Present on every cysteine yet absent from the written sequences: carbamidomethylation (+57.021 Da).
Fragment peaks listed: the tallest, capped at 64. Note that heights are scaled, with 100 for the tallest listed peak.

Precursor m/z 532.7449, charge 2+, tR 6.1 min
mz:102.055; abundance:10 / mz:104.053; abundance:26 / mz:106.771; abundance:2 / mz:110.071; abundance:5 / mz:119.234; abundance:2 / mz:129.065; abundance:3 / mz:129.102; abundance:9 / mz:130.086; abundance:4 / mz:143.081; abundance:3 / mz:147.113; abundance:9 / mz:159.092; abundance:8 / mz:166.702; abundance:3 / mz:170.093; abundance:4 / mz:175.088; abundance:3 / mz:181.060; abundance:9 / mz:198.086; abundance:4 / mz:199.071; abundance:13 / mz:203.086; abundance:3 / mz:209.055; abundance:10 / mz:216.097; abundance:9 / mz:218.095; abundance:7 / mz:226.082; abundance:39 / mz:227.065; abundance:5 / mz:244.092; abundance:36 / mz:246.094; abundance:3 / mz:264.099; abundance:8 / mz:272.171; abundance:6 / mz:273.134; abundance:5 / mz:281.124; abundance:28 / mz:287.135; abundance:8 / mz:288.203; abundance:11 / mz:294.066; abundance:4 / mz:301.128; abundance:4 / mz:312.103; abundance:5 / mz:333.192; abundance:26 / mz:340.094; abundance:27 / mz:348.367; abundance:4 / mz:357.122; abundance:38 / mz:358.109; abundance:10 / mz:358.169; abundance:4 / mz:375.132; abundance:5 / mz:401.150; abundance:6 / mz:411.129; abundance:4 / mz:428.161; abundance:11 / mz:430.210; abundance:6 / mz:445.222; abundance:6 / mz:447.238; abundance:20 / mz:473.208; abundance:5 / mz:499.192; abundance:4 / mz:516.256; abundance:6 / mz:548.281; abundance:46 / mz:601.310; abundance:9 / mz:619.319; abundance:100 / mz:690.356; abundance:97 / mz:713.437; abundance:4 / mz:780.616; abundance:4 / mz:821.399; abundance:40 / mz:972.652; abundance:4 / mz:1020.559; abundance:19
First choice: ENMAATNWK
Probability correct: 0.99
Alternative assignments: none close
Chemical formula: C45H69N13O15S | Monoisotopic mass: 1063.4757 Da | Mass error: -0.4 ppm | Matched intensity: 73% | Bonds covered: 7 of 8 | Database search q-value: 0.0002 | Observed mass: 1063.475 Da
Peak assignments: {"y1": 147.113, "y2": 333.192, "y3": 447.238, "y4": 548.281, "y5": 619.319, "y6": 690.356, "y7": 821.399, "b2": 244.092, "b3": 375.132, "y1-H2O": 129.102, "y1-NH3": 130.086, "y3-NH3": 430.210, "y5-H2O": 601.310, "b2-H2O": 226.082, "b2-NH3": 227.065, "b3-H2O": 357.122, "b3-NH3": 358.109, "b4-H2O": 428.161, "b5-H2O": 499.192, "a1": 102.055, "a2": 216.097, "AA internal": 143.081, "MA-CO internal": 175.088, "MA internal": 203.086, "NW-CO internal": 273.134, "ATN internal": 287.135, "NW internal": 301.128, "AATN internal": 358.169, "imm. M": 104.053, "imm. W": 159.092}

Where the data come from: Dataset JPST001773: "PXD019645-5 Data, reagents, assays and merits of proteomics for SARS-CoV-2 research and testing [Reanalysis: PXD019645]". enzyme=trypsin. The spectra were recorded on Orbitrap Fusion Lumos.